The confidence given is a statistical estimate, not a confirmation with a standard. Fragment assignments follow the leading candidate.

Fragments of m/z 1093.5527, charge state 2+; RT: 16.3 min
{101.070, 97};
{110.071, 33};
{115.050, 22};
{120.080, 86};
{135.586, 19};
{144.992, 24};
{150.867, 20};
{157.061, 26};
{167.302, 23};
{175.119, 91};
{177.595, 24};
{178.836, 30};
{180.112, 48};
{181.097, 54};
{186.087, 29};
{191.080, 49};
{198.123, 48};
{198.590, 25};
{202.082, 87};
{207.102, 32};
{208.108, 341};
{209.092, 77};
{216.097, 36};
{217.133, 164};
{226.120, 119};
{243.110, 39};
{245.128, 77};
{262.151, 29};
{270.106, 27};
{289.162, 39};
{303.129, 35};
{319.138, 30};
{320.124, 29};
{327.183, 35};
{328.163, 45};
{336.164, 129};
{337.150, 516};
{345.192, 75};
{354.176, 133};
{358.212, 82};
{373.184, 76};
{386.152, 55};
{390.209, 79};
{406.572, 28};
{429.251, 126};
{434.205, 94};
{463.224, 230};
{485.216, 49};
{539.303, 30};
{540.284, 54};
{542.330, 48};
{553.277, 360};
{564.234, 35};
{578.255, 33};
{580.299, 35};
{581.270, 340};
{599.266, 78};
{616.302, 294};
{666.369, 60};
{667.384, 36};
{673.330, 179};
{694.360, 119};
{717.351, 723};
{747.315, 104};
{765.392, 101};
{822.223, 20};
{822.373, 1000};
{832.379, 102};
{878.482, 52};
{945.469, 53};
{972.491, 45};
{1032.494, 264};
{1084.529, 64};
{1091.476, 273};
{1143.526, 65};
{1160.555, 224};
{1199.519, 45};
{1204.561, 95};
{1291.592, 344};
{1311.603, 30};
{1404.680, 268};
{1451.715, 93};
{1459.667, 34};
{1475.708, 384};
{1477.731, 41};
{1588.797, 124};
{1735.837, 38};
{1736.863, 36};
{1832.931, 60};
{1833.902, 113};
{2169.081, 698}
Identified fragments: {"y6": 717.351, "b3-NH3": 337.150, "y13": 1475.708, "y11": 1291.592, "b2-H2O": 208.108, "b5-NH3": 581.270, "y5": 616.302, "y12": 1404.680, "y9": 1032.494, "y10": 1160.555, "int. PF-CO": 217.133, "b3": 354.176, "b3-H2O": 336.164, "int. PFLA": 429.251, "y14": 1588.797, "b2": 226.120, "b6-NH3": 694.360, "y7": 832.379, "b7-NH3": 765.392, "a1": 101.070, "b4-NH3": 434.205, "b13-H2O": 1451.715, "y1": 175.119, "imm F": 120.080, "int. PFL": 358.212, "y3": 390.209, "int. PF": 245.128, "b2-NH3": 209.092, "y3-NH3": 373.184, "y10-NH3": 1143.526, "parent-H2O(2+)": 1084.529, "y16": 1832.931, "y8": 945.469, "b8-NH3": 878.482, "int. PFLAL": 542.330, "a2": 198.123, "y17-NH3(2+)": 972.491, "y2": 289.162, "int. QS": 216.097}
Best hit: QPQPFLALMQSLDTPETNR
Confidence in the match: very high, 99%
Modified residues: none; Theoretical neutral mass: 2185.0838 Da; Share of listed intensity explained: 57%; Cleavages seen: 15 of 18; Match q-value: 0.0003; Precursor neutral mass: 2185.091 Da

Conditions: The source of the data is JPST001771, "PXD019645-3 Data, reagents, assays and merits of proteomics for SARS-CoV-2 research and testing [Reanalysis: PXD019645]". Cell lysates digested, peptides fractionated into many fractions (possibly stable isotope labelled), analysed by LC-MS/MS on an Orbitrap Fusion Lumos; reanalysed with MaxQuant. The sample: material: cells. Cleaved with trypsin. Spectra were acquired on Orbitrap Fusion Lumos.